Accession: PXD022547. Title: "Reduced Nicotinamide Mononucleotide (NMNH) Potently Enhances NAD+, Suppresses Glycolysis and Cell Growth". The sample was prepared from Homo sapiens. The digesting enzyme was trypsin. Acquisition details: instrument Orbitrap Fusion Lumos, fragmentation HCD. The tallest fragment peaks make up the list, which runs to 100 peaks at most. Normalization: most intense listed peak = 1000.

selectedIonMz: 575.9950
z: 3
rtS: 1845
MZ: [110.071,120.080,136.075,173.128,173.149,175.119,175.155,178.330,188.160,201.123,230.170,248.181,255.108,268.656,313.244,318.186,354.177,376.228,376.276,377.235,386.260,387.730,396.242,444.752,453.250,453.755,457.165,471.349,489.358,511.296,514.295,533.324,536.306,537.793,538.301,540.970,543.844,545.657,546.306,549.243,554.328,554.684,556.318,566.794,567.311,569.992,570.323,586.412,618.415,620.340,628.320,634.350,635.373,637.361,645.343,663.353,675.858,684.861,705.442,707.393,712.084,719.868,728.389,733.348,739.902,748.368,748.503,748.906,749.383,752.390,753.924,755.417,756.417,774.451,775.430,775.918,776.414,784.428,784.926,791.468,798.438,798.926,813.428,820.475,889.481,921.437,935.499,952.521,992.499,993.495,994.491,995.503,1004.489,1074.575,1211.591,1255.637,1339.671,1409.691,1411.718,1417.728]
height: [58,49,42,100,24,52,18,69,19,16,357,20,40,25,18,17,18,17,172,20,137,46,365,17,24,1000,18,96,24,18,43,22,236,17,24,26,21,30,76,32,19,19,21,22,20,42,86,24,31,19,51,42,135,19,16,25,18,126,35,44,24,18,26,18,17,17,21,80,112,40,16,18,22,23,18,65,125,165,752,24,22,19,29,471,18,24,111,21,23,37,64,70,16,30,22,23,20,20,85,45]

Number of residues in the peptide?
The peptide has 10 residues.

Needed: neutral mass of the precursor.
1724.963 Da, i.e. (m/z − 1.00728) × 3.

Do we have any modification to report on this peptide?
Yes: a TMT 6/10/11-plex tag on K2, carbamidomethylation on C9 and a TMT 6/10/11-plex tag on K10.

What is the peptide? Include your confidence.
IK(tmt)FSDDRVC(cam)K(tmt)
Confidence: confident

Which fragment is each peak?
m/z 120.080: immonium F
m/z 230.170: cleaved tag
m/z 268.656: y2^2+
m/z 318.186: y3^2+
m/z 376.276: y1
m/z 387.730: y4-NH3^2+
m/z 396.242: y4^2+
m/z 444.752: y5-H2O^2+
m/z 453.755: y5^2+
m/z 471.349: b2
m/z 536.306: y2
m/z 537.793: b7-NH3^2+
m/z 538.301: y9^3+
m/z 546.306: b7^2+
m/z 569.992: prec-H2O^3+
m/z 570.323: prec-NH3^3+
m/z 618.415: b3
m/z 628.320: y8^2+
m/z 635.373: y3
m/z 675.858: b9^2+
m/z 705.442: b4
m/z 707.393: internal K(tmt)FSD
m/z 774.451: y4-NH3
m/z 791.468: y4
m/z 798.438: y9-NH3^2+
m/z 820.475: b5
m/z 889.481: y5-NH3
m/z 935.499: b6
m/z 1004.489: y6-NH3
m/z 1074.575: b7-NH3
m/z 1255.637: y8